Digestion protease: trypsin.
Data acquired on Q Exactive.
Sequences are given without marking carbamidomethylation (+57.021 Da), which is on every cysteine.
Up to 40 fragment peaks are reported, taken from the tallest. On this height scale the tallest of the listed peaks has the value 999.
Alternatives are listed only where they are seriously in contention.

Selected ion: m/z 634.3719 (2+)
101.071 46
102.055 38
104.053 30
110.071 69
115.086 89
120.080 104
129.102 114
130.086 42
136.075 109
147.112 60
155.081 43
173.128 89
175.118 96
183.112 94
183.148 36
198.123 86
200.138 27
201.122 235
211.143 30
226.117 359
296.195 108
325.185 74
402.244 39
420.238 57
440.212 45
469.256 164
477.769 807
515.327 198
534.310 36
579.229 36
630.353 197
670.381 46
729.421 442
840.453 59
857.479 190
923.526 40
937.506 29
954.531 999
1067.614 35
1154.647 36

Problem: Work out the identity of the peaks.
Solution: 175.12 -> y1 | 402.24 -> y3 | 515.33 -> y4 | 630.35 -> y5 | 729.42 -> y6 | 857.48 -> y7 | 954.53 -> y8 | 477.77 -> y8²⁺ | 1067.61 -> y9 | 534.31 -> y9²⁺ | 1154.65 -> y10 | 201.12 -> b2 | 840.45 -> y7-NH3 | 420.24 -> y7-H2O²⁺ | 937.51 -> y8-NH3 | 469.26 -> y8-NH3²⁺ | 183.11 -> b2-H2O | 296.20 -> b3-H2O | 173.13 -> a2 | 183.15 -> internal-IP-CO | 198.12 -> internal-PQ-CO | 211.14 -> internal-IP | 226.12 -> internal-PQ | 325.19 -> internal-PQV | 440.21 -> internal-PQVD | 101.07 -> immonium Q

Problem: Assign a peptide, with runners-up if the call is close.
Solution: ISIPQVDLNLR (99%)

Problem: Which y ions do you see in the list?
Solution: y1, y3, y4, y5, y6, y7, y8, y9 and y10.

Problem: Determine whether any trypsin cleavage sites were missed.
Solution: There are none.

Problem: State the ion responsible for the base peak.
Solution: Identity of m/z 954.531: y8 - the last 8 residues (PQVDLNLR), charge 1+.

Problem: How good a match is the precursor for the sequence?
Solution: Expected m/z 634.3721; deviation -0.3 ppm.